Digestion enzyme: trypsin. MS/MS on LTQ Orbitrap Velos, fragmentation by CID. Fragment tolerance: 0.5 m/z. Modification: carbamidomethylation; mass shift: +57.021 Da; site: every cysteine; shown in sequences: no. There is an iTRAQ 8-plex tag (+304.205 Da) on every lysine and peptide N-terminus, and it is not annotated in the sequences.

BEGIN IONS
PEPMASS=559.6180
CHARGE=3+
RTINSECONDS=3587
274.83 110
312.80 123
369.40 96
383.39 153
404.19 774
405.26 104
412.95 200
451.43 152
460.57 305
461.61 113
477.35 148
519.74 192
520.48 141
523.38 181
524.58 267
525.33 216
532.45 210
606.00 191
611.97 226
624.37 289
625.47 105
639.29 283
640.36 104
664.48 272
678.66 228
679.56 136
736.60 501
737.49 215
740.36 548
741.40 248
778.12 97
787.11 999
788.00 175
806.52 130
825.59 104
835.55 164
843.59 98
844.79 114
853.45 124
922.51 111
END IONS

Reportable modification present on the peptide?
Yes, it has oxidation on M3.

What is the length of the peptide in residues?
Length: 12 residues.

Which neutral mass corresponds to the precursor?
1675.832 Da, found by subtracting 1.00728 from the m/z and multiplying the difference by 3.

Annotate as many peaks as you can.
y5 at 639.29, y6 at 740.36, y7 at 853.45, b2 at 477.35, b3 at 624.37, b7++ at 519.74, b10++ at 678.66, y8-H2O at 922.51, b5-H2O at 806.52, b6-H2O++ at 460.57, b3 iso1 at 625.47, y5 iso1 at 640.36, y6 iso1 at 741.40

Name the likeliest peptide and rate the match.
TAM[+15.9949]LSLTDDSFR
Estimated confidence: confident
Alternative assignments: nothing close

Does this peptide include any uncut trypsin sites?
The peptide contains none.